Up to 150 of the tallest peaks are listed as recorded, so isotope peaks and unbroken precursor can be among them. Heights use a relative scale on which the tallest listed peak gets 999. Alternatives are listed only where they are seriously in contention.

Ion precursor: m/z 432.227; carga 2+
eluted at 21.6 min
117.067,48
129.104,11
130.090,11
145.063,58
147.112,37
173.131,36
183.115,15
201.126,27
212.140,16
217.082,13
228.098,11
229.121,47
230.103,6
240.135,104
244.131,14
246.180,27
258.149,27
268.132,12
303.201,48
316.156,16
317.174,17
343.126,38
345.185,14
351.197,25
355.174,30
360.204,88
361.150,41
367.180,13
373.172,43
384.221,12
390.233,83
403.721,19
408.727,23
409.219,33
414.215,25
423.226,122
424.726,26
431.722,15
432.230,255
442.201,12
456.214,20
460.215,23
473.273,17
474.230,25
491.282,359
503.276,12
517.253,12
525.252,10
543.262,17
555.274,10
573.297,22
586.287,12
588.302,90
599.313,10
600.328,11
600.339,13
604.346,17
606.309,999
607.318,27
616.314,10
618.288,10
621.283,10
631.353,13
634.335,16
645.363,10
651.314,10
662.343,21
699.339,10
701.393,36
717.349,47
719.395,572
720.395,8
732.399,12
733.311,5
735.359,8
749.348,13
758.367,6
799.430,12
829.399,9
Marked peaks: 606.31 y6, 719.40 y7, 491.28 y5, 432.23 parent²⁺, 423.23 parent-H2O²⁺, 240.14 b3-H2O, 588.30 y6-H2O, 360.20 y7²⁺, 390.23 y4, 145.06 b2, 117.07 a2, 303.20 y3, 717.35 b8, 373.17 b4, 147.11 y1, 701.39 y7-H2O, 607.32 y6 13C, 201.13 int. SL, 258.15 b3, 246.18 y2, 351.20 y7-H2O²⁺, 456.21 b5-H2O, 403.72 y8²⁺, 473.27 y5-H2O, 183.12 int. SL-H2O, 244.13 int. SGV, 217.08 int. DT, 699.34 b8-H2O, 720.40 y7 13C
What it could be:
1) GSLDTSGVK 99%
Mods: none; Share of listed intensity explained: 80%; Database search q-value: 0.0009; Precursor neutral mass: 862.439 Da; Residues the ladder does not order: none

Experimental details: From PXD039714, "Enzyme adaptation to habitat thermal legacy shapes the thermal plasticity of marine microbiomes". Sample details: organism: marine sediment microbial community; material: marine sediment proteome. Enzyme used for proteolysis: trypsin. The measurements were made on TripleTOF 5600.